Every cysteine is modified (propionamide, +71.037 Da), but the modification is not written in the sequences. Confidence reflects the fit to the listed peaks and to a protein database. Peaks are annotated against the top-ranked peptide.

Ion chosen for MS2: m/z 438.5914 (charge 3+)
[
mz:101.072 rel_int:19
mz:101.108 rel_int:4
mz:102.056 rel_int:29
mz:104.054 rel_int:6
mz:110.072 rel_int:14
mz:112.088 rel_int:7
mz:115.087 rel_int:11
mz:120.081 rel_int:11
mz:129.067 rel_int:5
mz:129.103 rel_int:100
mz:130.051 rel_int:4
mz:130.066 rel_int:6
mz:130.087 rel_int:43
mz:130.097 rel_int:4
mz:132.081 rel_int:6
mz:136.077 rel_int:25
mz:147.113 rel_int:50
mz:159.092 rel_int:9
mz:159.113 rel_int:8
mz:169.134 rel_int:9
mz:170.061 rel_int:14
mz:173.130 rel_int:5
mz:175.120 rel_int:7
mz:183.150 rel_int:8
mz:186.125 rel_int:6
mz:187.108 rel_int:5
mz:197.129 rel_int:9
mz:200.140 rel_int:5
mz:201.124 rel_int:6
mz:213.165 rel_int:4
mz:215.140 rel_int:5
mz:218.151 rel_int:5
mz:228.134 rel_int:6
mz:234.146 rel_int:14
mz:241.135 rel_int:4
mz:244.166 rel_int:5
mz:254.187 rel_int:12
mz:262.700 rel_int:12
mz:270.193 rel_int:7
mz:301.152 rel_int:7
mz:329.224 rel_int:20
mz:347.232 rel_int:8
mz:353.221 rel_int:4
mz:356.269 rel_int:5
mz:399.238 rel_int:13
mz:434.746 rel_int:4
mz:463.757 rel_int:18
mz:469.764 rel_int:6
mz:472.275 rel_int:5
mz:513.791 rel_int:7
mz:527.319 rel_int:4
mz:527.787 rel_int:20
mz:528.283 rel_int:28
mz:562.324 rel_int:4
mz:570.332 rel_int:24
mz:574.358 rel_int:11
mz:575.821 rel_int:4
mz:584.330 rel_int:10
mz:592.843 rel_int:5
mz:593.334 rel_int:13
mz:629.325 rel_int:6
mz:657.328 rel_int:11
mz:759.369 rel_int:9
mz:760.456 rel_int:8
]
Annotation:
101.072	imm. Q
101.108	imm. K
102.056	imm. E
112.088	imm. R-NH3
129.103	y1-H2O
130.087	y1-NH3
147.113	y1
270.193	b2
329.224	y5²⁺
399.238	b3
463.757	b7²⁺
513.791	y8-H2O²⁺
527.787	b8²⁺
528.283	b4
570.332	y9-H2O²⁺
575.821	b9-NH3²⁺
584.330	b9²⁺
629.325	a5
657.328	b5
Potential peptides: {"RLEEELRQLK": "99%"}
Mods: none | Calculated mass: 1312.7463 Da | Error: +4.6 ppm | Explained intensity: 55% | Backbone bonds with an ion: 7 of 9 | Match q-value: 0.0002 | Observed mass: 1312.752 Da

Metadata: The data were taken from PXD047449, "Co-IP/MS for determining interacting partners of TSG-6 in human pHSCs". The biological source of the sample is Homo sapiens. Experimental condition: material: primary hepatic stellate cells; treatment: recombinant His-tagged TSG-6; time: 2 h; extract: anti-His tag co-immunoprecipitation. Enzyme: trypsin. Instrument and fragmentation method: Orbitrap Fusion, HCD.